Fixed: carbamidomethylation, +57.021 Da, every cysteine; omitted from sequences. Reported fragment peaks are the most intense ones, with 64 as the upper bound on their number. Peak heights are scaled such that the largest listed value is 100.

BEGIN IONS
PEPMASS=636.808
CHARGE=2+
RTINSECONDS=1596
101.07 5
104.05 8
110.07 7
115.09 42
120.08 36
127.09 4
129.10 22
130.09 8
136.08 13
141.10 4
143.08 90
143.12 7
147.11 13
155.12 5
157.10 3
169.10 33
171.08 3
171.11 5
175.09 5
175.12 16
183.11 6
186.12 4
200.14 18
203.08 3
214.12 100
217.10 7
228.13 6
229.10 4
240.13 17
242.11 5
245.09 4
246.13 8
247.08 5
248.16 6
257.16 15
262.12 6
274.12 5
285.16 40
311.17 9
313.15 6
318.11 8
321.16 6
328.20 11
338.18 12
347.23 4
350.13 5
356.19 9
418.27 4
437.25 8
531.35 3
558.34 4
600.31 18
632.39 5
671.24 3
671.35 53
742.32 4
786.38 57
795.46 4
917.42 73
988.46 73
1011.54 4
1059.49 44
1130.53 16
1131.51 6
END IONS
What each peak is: 175.12: y1+ | 338.18: y2+ | 437.25: y3+ | 600.31: y4+ | 671.35: y5+ | 786.38: y6+ | 917.42: y7+ | 988.46: y8+ | 1059.49: y9+ | 1130.53: y10+ | 143.08: b2+ | 214.12: b3+ | 285.16: b4+ | 356.19: b5+ | 321.16: y2-NH3+ | 115.09: a2+ | 186.12: a3+ | 257.16: a4+ | 328.20: a5+ | 175.09: int. AM-CO | 203.08: int. AM | 247.08: int. MD | 274.12: int. AAM | 318.11: int. AMD | 350.13: int. DAY | 104.05: immonium M | 136.08: immonium Y
Peptide candidates:
  AAAAAMDAYVYR	99%
Modifications: none | Theoretical neutral mass: 1271.5969 Da | Backbone bonds with an ion: 10 of 11 | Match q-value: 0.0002 | Order not shown by the fragments: none
Probably mixed in: FNNTYTLAVTK (2+), giving 147.11: y1+ | 248.16: y2+ | 262.12: b2+ | 347.23: y3+ | 418.27: y4+ | 531.35: y5+ | 795.46: y7+

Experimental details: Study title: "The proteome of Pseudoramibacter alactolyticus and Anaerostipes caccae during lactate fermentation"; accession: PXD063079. The study covers Anaerostipes caccae and Pseudoramibacter alactolyticus. Sample details: material: cells; time: mid-exponential phase. The proteins underwent trypsin digestion. Recorded with HCD fragmentation (instrument: Q Exactive).